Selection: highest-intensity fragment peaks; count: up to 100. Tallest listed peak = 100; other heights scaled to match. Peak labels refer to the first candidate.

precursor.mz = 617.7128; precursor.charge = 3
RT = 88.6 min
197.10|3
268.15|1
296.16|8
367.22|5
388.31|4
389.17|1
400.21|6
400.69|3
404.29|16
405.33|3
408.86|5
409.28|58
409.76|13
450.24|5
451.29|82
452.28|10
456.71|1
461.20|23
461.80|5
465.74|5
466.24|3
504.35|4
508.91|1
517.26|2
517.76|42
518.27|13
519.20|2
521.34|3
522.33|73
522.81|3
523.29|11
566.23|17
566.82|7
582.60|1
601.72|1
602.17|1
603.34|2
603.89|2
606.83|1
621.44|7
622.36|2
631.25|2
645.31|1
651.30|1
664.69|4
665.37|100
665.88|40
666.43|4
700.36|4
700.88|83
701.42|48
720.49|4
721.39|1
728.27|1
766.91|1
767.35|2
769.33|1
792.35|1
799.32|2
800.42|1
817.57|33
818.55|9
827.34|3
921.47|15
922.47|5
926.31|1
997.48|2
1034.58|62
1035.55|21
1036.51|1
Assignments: 451.29 y1 +K[+304.2071], 522.33 y2 +A, 621.44 y3 +V, 720.49 y4 +V, 817.57 y5 +P, 409.28 y5++, 465.74 y6++ +L, 404.29 b1 +[+304.2071]-V, 921.47 b6, 461.20 b6++, 1034.58 b7 +L, 517.76 b7++, 566.23 b8++ +P, 665.37 b10++ +VV, 700.88 b11++ +A, 504.35 y2-H2O, 521.34 y7-H2O++, 405.33 b1 iso1, 452.28 y1 iso1, 622.36 y3 iso1, 721.39 y4 iso1, 818.55 y5 iso1, 922.47 b6 iso1, 1035.55 b7 iso1
Suggested sequence: [+304.2071]-VPGSFELPVVAK[+304.2071]
Certainty: very strong, 99%
Elemental formula: C75[13C]14H145N15[15N]4O22; Calculated monoisotopic mass: 1850.1163 Da; Error: +0.2 ppm; Share of listed intensity explained: 75%; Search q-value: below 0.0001; Source protein: 6,7-dimethyl-8-ribityllumazine synthase (ribH, A0A291Q3W8); Taxon: Streptomyces formicae; Residues whose order the peaks leave open: P2-E6

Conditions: Species: Streptomyces formicae. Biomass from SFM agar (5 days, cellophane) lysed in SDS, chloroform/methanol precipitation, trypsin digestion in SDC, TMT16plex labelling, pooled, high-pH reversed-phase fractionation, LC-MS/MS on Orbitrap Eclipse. Sample conditions: material: whole-cell biomass; medium: SFM agar; time: 5 days growth. The proteins had been digested by trypsin. MS/MS on Orbitrap Eclipse, fragmentation by CID. Fragment tolerance: 0.5 m/z.